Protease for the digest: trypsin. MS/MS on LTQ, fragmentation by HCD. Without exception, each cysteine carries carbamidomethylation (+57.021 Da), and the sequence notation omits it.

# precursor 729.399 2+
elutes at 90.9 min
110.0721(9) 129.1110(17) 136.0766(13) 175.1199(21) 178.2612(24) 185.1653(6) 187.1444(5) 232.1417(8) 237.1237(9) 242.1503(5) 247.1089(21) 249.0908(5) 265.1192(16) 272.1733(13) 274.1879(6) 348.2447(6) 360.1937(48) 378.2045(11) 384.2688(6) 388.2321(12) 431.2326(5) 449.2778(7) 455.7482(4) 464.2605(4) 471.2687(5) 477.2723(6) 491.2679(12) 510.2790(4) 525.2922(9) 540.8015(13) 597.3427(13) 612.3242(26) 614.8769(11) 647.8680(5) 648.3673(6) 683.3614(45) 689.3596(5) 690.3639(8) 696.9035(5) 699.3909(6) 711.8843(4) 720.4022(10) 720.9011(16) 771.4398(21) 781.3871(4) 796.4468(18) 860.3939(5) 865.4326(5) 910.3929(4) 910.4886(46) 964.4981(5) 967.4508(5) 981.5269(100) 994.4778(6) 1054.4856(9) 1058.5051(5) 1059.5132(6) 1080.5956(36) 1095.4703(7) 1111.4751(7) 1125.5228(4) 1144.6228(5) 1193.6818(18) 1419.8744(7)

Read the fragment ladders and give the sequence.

The neutral mass of the precursor (m/z 729.399, 2+) is 1456.783 Da.

y ladder as read from the C-terminus, with water plus a proton (19.018) as the base:
y1 175.1199: +156.1021 = R
y2 232.1417: +57.0218 = G
y? 388.2321: +156.0904 = tentatively R, or G + V, order unknown
y? 525.2922: +137.0601 = H
y? 612.3242: +87.0320 = S
y? 683.3614: +71.0372 = A
y? 796.4468: +113.0854 = L/I
y? 910.4886: +114.0418 = N
y? 981.5269: +71.0383 = A
y? 1080.5956: +99.0687 = V
y? 1193.6818: +113.0862 = L/I
MH+ exceeds the last y ion by 264.11, corresponding to tentatively T + Y, order unknown

b ladder from the N-terminus, baseline proton = 1.007:
b2 265.1192: +264.1119 = tentatively T + Y, order unknown
b3 378.2045: +113.0853 = L/I
b4 477.2723: +99.0678 = V

Result: <264.1119>LVANLASH<156.0904>GR, incomplete where a mass is shown. Mass does not tell L from I, so L stands for either.

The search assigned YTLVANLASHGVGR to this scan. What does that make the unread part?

YT accounts for the 264.1119 gap (calc. 264.111).
GV accounts for the 156.0904 gap (calc. 156.090).
Calculated mass 1456.779 Da; observed 1456.783 Da.

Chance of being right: 99%
Explained peaks:
m/z 110.0721: imm(H)
m/z 136.0766: imm(Y)
m/z 175.1199: y1
m/z 232.1417: y2
m/z 237.1237: a2
m/z 247.1089: b2-H2O
m/z 265.1192: b2
m/z 360.1937: b3-H2O
m/z 378.2045: b3
m/z 388.2321: y4
m/z 449.2778: a4
m/z 455.7482: y9^2
m/z 477.2723: b4
m/z 491.2679: y10^2
m/z 525.2922: y5
m/z 540.8015: y11^2
m/z 597.3427: y12^2
m/z 612.3242: y6
m/z 647.8680: y13^2
m/z 648.3673: y13^2+i
m/z 683.3614: y7
m/z 796.4468: y8
m/z 910.4886: y9
m/z 964.4981: y10-NH3
m/z 981.5269: y10
m/z 1080.5956: y11
m/z 1193.6818: y12